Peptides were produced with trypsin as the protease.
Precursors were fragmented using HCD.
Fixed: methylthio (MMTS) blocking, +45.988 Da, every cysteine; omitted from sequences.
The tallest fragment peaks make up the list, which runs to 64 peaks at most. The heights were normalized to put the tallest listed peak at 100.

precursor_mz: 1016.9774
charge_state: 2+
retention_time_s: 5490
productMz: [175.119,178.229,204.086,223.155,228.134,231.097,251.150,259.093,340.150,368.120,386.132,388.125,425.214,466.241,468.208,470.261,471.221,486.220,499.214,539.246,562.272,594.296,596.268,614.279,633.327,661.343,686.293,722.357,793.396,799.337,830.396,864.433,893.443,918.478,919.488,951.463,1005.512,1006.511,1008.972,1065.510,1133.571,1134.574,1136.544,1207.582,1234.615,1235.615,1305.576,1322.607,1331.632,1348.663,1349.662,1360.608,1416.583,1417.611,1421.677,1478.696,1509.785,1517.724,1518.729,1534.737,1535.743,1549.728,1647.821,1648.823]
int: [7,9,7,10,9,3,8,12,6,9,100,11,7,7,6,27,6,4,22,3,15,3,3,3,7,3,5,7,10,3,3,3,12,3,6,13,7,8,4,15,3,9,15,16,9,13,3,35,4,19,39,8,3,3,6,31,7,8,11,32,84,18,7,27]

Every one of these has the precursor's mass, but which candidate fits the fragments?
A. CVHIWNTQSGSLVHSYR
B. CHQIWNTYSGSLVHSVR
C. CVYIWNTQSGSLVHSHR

A
The counts of b and y ions that match are 14 for A, 1 for B and 1 for C.

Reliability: 0.99
Matched peaks: b3 386.132; y13 1534.737; b4 499.214; y12 1348.663; y4 562.272; y13-NH3 isotope 1518.729; b3-H2O 368.120; y11 1234.615; y13-NH3 1517.724; y9 isotope 1006.511; y9 1005.512; y1 175.119; y14 1647.821; y3 425.214; a4 471.221; y12-NH3 1331.632; y5 661.343; y8 918.478; b6 799.337; y10 1133.571